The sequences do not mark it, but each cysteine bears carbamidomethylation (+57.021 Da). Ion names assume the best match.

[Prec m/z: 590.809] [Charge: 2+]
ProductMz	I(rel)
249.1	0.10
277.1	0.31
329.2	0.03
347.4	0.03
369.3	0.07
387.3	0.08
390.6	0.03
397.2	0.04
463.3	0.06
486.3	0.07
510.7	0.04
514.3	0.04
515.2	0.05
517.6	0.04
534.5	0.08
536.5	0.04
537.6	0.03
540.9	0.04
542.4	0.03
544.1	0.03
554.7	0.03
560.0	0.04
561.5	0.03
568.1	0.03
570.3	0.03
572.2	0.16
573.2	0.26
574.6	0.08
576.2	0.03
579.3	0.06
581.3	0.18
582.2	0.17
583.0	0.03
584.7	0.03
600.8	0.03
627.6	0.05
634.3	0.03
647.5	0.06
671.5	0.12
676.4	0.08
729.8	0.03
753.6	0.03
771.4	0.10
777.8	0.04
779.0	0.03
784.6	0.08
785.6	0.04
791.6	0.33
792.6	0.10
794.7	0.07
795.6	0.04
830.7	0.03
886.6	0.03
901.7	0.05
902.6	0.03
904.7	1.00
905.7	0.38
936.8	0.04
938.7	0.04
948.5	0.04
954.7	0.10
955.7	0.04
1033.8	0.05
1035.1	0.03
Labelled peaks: a2 = 249.1, b2 = 277.1, y3 = 347.4, y5 = 561.5, y6 = 676.4, y7 = 791.6, y7 M+1 = 792.6, y8-H2O = 886.6, y8 = 904.7, y8 M+1 = 905.7, y9 = 1033.8
ID: FEIDDTILSK
Certainty: 99%
Mods: none
Calculated monoisotopic mass: 1179.6023 Da
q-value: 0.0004
Precursor neutral mass: 1179.603 Da
Stretches of unproven order: T6-I7, L8-K10

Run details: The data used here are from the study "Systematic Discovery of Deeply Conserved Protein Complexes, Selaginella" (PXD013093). The sample originates from Selaginella moellendorffii. Proteolysis was carried out with trypsin. Data acquired on Orbitrap Fusion Lumos. Fragment tolerance: 0.5 m/z.